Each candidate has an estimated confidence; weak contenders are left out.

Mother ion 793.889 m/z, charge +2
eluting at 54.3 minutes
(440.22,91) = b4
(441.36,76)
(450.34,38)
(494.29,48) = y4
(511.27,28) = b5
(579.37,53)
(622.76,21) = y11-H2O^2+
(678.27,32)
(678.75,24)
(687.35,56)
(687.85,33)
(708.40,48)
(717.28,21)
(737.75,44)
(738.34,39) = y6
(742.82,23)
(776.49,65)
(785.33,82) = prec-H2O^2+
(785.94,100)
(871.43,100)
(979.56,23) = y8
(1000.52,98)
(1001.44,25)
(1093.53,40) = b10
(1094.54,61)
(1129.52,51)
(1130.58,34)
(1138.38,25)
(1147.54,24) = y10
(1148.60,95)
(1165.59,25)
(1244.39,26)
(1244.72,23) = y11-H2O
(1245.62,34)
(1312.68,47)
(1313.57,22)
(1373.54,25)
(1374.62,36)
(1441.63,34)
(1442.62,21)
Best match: RAPDAPLQEDAFEK [fairly confident, 90%]
Modifications: none; Formula: C69H107N19O24; Calculated monoisotopic mass: 1585.7736 Da; Backbone bonds with an ion: 5 of 13; From protein: Protochlorophyllide reductase (AB1Y20_000445, A0AB34K4W9); Organism: Prymnesium parvum; Order not fixed by the main ion series: R1-D4, L7-Q8, E9-D10, A11-K14

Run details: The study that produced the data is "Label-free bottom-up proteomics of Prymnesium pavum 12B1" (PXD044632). Origin (species): Prymnesium parvum. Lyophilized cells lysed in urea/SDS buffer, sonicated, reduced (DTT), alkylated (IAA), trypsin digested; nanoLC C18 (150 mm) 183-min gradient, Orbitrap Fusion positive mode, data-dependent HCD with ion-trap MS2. Recorded for this sample: strain: 12B1; material: lyophilized cell pellet; extract: tryptic peptides (urea/SDS lysate). The digesting enzyme was trypsin. How were the spectra acquired? On Orbitrap Fusion, using CID. Fragment tolerance: 0.5 m/z.